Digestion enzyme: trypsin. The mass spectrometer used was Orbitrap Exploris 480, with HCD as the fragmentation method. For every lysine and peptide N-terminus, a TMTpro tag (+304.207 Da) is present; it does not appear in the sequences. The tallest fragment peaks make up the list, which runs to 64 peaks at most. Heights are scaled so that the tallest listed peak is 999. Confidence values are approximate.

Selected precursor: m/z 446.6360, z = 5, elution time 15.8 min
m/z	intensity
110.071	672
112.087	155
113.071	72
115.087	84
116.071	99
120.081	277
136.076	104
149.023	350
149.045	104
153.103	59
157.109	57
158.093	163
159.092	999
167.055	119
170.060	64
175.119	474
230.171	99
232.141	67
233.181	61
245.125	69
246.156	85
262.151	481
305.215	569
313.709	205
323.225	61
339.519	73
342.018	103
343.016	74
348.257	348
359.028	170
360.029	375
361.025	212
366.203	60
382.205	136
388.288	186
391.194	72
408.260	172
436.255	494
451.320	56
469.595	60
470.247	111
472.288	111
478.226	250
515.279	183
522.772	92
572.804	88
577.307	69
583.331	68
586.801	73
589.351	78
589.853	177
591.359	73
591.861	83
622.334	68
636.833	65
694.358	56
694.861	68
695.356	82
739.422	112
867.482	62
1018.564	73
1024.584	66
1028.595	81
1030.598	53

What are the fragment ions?
159.09,imm W
110.07,imm H
305.22,cleaved tag
436.26,b1
262.15,y2
175.12,y1
478.23,y4
408.26,a1
158.09,y1-NH3
112.09,imm R-NH3
522.77,b5^2
586.80,b6^2
391.19,y3
245.13,y2-NH3
622.33,b2
157.11,y1-H2O

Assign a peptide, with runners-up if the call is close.
MWHREQM[+15.9949]KSESR
How sure: 99%

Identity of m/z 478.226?
m/z 478.226 is assigned as y4, that is, the last 4 residues (SESR), charge 1+.

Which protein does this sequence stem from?
Asparagine--tRNA ligase, cytoplasmic (NARS1, O43776), residues 69 to 80.